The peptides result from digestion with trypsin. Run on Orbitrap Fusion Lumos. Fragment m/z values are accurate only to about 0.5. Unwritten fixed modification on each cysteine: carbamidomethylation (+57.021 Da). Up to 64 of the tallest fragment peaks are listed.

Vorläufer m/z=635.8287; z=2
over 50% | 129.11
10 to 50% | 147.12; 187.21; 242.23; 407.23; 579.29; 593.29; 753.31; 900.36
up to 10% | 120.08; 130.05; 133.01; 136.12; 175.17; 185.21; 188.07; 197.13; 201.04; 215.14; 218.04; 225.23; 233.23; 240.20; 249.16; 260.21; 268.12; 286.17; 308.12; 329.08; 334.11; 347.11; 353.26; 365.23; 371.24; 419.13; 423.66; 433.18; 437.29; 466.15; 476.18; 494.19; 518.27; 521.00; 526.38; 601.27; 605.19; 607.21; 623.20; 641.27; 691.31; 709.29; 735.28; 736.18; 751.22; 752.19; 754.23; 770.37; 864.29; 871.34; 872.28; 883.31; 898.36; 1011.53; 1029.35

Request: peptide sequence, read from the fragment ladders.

Neutral precursor mass: 1269.643 Da, from m/z 635.8287 at charge 2+.

y ladder, read from the C-terminal end, beginning with water plus a proton (19.018):
y1 147.12: +128.10 = K/Q
y2 260.21: +113.09 = L/I
y3 407.23: +147.02 = F
y? 593.29: +186.06 = a gap that fits W, or A + D, or E + G, or S + V (order open)
y? 753.31: +160.02 = C(+57.02)
y? 900.36: +147.05 = F
y? 1029.35: +128.99 = E
Mass difference, last y ion to MH+: 241.30 = a gap that fits K/Q + L/I (order open)

Starting from a proton (1.007), the b series reads from the N-terminus:
b2 242.23: +241.22 = a gap that fits K/Q + L/I (order open)
b3 371.24: +129.01 = E
b? 864.29: +493.05 = residues left unassigned
Remaining mass between the last b ion and MH+ - H2O: 388.35 = residues left unassigned

What the steps support is <gap 241.22>EFC<gap 186.06>FL(K/Q); they leave the rest open. L = Leu or Ile.

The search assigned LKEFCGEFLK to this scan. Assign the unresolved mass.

LK weighs 241.179, for the gap of 241.22.
GE weighs 186.064, for the gap of 186.06.
Peptide mass: 1269.643 Da (calculated).

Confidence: almost certain
Marked peaks: 147.12 [y1], 260.21 [y2], 407.23 [y3], 593.29 [y5], 753.31 [y6], 900.36 [y7], 1029.35 [y8], 579.29 [y9++], 242.23 [b2], 371.24 [b3], 864.29 [b7], 129.11 [y1-H2O], 883.31 [y7-NH3], 225.23 [b2-NH3], 353.26 [b3-H2O], 120.08 [imm F], 754.23 [y6 M+1]